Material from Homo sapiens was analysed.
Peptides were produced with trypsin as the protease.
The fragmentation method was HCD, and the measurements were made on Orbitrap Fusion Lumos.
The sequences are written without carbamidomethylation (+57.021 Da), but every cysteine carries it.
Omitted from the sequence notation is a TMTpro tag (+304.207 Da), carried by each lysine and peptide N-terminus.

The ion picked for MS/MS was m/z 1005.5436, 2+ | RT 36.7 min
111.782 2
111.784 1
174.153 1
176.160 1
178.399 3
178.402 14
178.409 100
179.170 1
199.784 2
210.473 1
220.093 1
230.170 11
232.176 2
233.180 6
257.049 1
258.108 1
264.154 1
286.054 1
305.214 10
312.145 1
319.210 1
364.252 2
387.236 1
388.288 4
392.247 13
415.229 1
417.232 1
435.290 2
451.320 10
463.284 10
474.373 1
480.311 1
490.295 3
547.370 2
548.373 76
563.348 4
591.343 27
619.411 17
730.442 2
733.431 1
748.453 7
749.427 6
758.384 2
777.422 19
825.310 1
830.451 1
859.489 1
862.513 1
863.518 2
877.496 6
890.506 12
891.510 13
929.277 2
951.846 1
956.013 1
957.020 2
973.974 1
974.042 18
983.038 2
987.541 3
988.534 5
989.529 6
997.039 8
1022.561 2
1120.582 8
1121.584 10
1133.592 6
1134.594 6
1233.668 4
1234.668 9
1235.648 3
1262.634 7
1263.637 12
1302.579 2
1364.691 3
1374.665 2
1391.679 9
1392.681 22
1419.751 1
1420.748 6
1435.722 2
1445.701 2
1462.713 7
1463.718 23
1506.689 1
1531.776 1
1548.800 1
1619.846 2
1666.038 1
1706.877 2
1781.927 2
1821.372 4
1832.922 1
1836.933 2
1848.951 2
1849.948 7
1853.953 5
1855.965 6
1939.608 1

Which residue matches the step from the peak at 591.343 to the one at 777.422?
Subtraction gives 186.079, which matches the residue mass of tryptophan (W) (186.079).

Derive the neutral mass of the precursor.
It is 2009.073 Da, since (m/z − 1.00728) × 2 gives that value.

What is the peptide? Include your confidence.
SAQWLDQEEAPK - very high, 99%

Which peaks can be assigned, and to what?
[(258.108, "internal-QE"), (305.214, "whole tag"), (364.252, "a_1"), (392.247, "b_1"), (435.290, "a_2"), (451.320, "y_1"), (463.284, "b_2"), (548.373, "y_2"), (563.348, "a_3"), (591.343, "b_3"), (619.411, "y_3"), (730.442, "y_4-H2O"), (748.453, "y_4"), (749.427, "a_4"), (777.422, "b_4"), (859.489, "y_5-H2O"), (862.513, "a_5"), (877.496, "y_5"), (890.506, "b_5"), (891.510, "b_5+i"), (988.534, "y_6-NH3"), (989.529, "y_6-NH3+i"), (997.039, "p-NH3^2"), (1120.582, "y_7"), (1121.584, "y_7+i"), (1133.592, "b_7"), (1134.594, "b_7+i"), (1233.668, "y_8"), (1262.634, "b_8"), (1391.679, "b_9"), (1419.751, "y_9"), (1445.701, "b_10-NH3"), (1462.713, "b_10")]

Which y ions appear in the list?
y1, y2, y3, y4, y5, y7, y8 and y9.

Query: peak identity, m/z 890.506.
Peak m/z 890.506 -> b_5: the first 5 residues (SAQWL), charge 1+.